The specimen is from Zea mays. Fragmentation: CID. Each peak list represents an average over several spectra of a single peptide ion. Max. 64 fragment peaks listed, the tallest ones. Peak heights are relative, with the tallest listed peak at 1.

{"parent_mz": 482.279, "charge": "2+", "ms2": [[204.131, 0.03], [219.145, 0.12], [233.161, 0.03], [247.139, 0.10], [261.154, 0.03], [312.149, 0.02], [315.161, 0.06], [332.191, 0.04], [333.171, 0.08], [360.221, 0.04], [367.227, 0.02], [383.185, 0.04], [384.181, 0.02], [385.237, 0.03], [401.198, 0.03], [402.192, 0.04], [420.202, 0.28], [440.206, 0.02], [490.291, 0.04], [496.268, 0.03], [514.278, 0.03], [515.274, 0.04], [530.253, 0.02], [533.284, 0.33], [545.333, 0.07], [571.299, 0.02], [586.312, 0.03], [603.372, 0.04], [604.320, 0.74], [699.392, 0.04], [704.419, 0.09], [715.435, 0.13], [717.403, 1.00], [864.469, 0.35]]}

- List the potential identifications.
  VFLALSEGK
Probability: 99%

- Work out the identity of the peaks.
  204.131 -> y2; 219.145 -> a2; 233.161 -> internal-FL-CO; 247.139 -> b2; 261.154 -> internal-FL; 315.161 -> y3-H2O; 332.191 -> internal-FLA; 333.171 -> y3; 360.221 -> b3; 385.237 -> internal-LALS; 401.198 -> internal-ALSE; 402.192 -> y4-H2O; 420.202 -> y4; 515.274 -> y5-H2O; 533.284 -> y5; 586.312 -> y6-H2O; 604.320 -> y6; 699.392 -> y7-H2O; 717.403 -> y7; 864.469 -> y8

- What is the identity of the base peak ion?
  m/z: 717.403 | Ion: y7 | Description: the last 7 residues (LALSEGK), charge 1+

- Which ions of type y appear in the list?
  y2, y3, y4, y5, y6, y7 and y8.

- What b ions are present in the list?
  b2 and b3.

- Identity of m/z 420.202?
  The peak at m/z 420.202 belongs to y4, i.e. the last 4 residues (SEGK), charge 1+.